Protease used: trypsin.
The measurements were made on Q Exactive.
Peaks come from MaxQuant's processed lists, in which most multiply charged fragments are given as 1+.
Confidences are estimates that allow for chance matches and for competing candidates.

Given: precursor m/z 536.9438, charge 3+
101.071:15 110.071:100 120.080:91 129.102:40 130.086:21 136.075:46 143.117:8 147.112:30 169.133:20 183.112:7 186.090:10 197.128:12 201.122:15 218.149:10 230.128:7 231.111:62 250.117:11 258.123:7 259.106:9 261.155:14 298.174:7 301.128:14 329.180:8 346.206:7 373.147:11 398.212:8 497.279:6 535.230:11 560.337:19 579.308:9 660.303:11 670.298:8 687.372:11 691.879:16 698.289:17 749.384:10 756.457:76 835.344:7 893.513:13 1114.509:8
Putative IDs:
1) QFNYYHPVTLQAK, probability 0.99
Calculated mass: 1607.8096 Da | Share of listed intensity explained: 74% | Backbone bonds with an ion: 6 of 12 | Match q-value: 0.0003 | Neutral mass: 1607.810 Da
Peaks accounted for: 101.071 [a1] | 110.071 [Imm-H] | 120.080 [Imm-F] | 129.102 [y1-H2O] | 130.086 [y1-NH3] | 136.075 [Imm-Y] | 147.112 [y1] | 169.133 [int PV-CO] | 197.128 [int PV] | 201.122 [y2-NH3] | 218.149 [y2] | 258.123 [b2-H2O] | 259.106 [b2-NH3] | 298.174 [int PVT] | 301.128 [int YH] | 329.180 [y3-NH3] | 346.206 [y3] | 373.147 [b3-NH3] | 535.230 [b4-H2O] | 560.337 [y5] | 698.289 [b5-H2O] | 756.457 [y7] | 835.344 [b6-H2O] | 893.513 [y8]